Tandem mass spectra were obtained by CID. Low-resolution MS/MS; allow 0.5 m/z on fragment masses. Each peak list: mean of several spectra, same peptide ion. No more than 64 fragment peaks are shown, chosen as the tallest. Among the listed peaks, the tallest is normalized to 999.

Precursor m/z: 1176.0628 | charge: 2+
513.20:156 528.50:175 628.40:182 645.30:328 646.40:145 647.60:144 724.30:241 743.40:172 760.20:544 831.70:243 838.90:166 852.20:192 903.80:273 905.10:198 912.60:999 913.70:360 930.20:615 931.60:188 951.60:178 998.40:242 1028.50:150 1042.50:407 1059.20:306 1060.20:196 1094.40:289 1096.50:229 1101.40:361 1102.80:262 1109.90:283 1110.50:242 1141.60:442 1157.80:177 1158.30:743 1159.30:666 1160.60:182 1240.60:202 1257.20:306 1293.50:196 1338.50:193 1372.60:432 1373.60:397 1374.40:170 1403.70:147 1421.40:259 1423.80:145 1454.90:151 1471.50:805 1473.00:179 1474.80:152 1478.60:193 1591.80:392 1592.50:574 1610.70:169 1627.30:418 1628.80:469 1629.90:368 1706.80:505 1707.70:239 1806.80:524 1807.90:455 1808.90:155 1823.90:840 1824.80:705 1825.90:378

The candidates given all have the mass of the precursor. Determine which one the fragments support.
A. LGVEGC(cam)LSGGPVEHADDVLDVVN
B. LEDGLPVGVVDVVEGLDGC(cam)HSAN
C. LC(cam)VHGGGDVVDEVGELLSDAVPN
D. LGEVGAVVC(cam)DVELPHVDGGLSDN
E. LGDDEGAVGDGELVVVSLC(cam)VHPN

Answer: B, LEDGLPVGVVDVVEGLDGC(cam)HSAN. The counts of b and y ions that match are 6 for A, 19 for B, 1 for C, 4 for D and 1 for E.

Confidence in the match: 0.99
Ion assignments:
645.30  y6
646.40  y6 13C
724.30  b7
760.20  y7
912.60  y18^2
930.20  y9
951.60  a10
1059.20  y10
1060.20  y10 13C
1094.40  b11
1110.50  y22-H2O^2 or b22^2
1158.30  y11
1159.30  y11 13C
1257.20  y12
1372.60  y13
1373.60  y13 13C
1403.70  b14-H2O
1471.50  y14
1478.60  b15
1591.80  b16
1610.70  y16-NH3
1706.80  b17
1707.70  b17 13C
1823.90  y18
1824.80  y18 13C